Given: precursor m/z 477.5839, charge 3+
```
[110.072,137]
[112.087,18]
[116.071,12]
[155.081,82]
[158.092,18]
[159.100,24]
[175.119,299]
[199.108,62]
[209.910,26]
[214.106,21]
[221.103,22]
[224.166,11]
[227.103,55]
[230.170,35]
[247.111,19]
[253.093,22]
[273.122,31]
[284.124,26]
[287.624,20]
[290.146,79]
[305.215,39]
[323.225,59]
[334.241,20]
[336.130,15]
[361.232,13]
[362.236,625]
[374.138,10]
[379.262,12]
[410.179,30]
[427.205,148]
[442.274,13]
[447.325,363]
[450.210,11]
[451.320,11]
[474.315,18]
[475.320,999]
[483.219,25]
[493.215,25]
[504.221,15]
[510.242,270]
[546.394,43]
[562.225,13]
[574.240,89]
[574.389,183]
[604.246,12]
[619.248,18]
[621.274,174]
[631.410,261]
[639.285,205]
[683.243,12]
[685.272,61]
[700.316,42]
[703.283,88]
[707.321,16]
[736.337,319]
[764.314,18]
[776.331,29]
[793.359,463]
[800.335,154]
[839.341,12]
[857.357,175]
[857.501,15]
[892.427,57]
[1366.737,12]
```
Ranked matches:
1. [TMTpro]-GIVGPEM[Oxidation]HDR - confident, 99%
Calculated monoisotopic mass: 1429.7308 Da
Precursor error: -0.7 ppm
Intensity explained: 89%
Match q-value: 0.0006
Species: Python bivittatus
Precursor neutral mass: 1429.730 Da
Fragment annotation: H immonium 110.07 | R-17 immonium 112.09 | GP internal 155.08 | y1-17 158.09 | y1 175.12 | PE-28 internal 199.11 | y3^2 214.11 | PE internal 227.10 | HD internal 253.09 | y2-17 273.12 | GPE internal 284.12 | y4^2 287.62 | y2 290.15 | whole tag 305.22 | a1 334.24 | b1 362.24 | PEM[Oxidation] internal 374.14 | y3-17 410.18 | y3 427.21 | a2 447.33 | b2 475.32 | y4-64 510.24 | a3 546.39 | y4 574.24 | b3 574.39 | b4 631.41 | y5-64 639.29 | y5-18 685.27 | y5 703.28 | y6-64 736.34 | y7-64 793.36 | y6 800.34 | y7-18 839.34 | y7 857.36 | b6 857.50 | y8-64 892.43

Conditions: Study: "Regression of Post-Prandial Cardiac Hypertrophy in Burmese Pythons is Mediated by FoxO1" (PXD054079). Origin (species): Python bivittatus. Sample conditions: material: heart ventricle tissue; mixed: pooled feeding timepoints (TMT multiplex). The protein sample was treated with trypsin for digestion. Acquisition was done on Q Exactive HF-X. Fragment m/z values are singly charged equivalents where a charge could be assigned, and as recorded otherwise.